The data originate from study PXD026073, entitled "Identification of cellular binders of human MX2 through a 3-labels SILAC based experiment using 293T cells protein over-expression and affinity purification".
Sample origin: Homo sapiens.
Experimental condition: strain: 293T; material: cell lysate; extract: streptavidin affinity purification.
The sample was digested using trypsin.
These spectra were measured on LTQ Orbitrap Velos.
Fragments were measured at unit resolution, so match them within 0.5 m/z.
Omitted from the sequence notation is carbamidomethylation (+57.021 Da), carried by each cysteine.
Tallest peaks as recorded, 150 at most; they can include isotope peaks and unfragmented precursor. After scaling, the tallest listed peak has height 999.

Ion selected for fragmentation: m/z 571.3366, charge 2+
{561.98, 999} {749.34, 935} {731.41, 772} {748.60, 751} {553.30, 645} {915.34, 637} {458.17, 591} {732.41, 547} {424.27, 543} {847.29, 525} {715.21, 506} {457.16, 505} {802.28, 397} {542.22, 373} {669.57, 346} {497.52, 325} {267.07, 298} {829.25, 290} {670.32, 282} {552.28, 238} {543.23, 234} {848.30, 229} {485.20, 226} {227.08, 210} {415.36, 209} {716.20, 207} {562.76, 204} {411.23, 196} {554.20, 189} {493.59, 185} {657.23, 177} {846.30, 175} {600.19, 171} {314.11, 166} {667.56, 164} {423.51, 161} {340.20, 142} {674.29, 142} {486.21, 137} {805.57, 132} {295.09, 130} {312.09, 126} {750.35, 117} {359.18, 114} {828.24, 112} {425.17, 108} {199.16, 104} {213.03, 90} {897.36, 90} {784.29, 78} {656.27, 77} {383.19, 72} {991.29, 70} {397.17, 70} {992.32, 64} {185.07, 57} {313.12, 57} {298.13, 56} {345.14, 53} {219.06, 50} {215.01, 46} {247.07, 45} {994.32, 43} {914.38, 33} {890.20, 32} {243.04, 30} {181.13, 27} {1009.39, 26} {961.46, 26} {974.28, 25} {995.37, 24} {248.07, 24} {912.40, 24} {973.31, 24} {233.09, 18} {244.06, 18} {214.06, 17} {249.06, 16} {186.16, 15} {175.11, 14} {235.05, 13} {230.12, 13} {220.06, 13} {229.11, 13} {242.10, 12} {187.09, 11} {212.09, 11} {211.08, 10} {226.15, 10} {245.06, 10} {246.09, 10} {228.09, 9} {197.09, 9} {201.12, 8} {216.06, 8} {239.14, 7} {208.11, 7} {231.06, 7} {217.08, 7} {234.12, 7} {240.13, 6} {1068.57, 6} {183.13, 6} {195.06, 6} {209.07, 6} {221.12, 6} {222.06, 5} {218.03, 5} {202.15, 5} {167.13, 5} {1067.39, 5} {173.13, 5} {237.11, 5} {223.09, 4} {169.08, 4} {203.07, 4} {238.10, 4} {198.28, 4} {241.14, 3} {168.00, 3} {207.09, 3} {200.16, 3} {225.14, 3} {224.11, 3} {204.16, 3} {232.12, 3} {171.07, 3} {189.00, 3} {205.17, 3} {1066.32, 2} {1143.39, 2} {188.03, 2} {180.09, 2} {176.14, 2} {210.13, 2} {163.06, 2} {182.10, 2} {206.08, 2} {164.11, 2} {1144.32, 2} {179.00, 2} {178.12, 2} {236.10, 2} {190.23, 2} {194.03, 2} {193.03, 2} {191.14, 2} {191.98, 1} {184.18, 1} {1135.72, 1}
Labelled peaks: y1+ at 181.13, y3+ at 415.36, y6+ at 674.29, y7+ at 731.41, y8+ at 802.28, y9+ at 915.34, y9++ at 458.17, b2+ at 227.08, b3+ at 340.20, b4+ at 411.23, b10+ at 961.46, y3-H2O+ at 397.17, y6-NH3+ at 657.23, y8-H2O+ at 784.29, y9-H2O+ at 897.36, a2+ at 199.16, a3+ at 312.09, a4+ at 383.19, precursor-H2O++ at 561.98
Peptide: LIIAGTSAYAR[+6.0201] - very high
Monoisotopic mass: 1140.6598 Da
Error: -1.0 ppm
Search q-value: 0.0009
Protein match: Serine hydroxymethyltransferase, mitochondrial (SHMT2, P34897)
Organism: Homo sapiens
Precursor neutral mass: 1140.659 Da